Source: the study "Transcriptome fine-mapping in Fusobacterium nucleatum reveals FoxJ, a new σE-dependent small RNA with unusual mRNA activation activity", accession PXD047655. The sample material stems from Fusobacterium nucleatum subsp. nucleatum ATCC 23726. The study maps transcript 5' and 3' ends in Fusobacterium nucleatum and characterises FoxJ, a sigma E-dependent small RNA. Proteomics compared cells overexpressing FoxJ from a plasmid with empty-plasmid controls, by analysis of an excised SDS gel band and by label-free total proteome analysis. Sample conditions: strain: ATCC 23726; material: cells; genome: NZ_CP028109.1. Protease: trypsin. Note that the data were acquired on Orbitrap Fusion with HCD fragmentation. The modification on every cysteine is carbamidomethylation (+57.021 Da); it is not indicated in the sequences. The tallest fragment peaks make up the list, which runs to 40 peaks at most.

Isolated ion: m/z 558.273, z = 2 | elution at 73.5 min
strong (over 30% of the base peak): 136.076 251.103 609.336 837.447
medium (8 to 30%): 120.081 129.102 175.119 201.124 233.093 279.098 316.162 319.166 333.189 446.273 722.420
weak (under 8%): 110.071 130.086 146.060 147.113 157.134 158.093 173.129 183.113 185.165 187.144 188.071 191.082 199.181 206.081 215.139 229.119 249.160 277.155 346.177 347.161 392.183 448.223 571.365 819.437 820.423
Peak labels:
ion	m/z
immonium Y	136.08
y1-NH3	158.09
internal LS-CO	173.13
y1	175.12
internal LS-H2O	183.11
internal LS	201.12
internal N[Deamidated]L	229.12
internal LY-CO	249.16
a2	251.10
internal LY	277.16
b2	279.10
y3-NH3	316.16
y3	333.19
internal YN[Deamidated]L	392.18
y4	446.27
y5	609.34
y6	722.42
y7-H2O	819.44
y7-NH3	820.42
y7	837.45
Sequence: DYN[Deamidated]LYLSAR
Confidence: 99%
Molecular formula: C50H74N12O17
Calculated mass: 1114.5295 Da
Matched intensity: 78%
Bonds covered: 6 of 8
Protein match: Large ribosomal subunit protein uL4 (rplD, Q8RIF6)
Species: Fusobacterium nucleatum
Observed mass: 1114.531 Da
Order not fixed by the main ion series: D1-Y2, S7-A8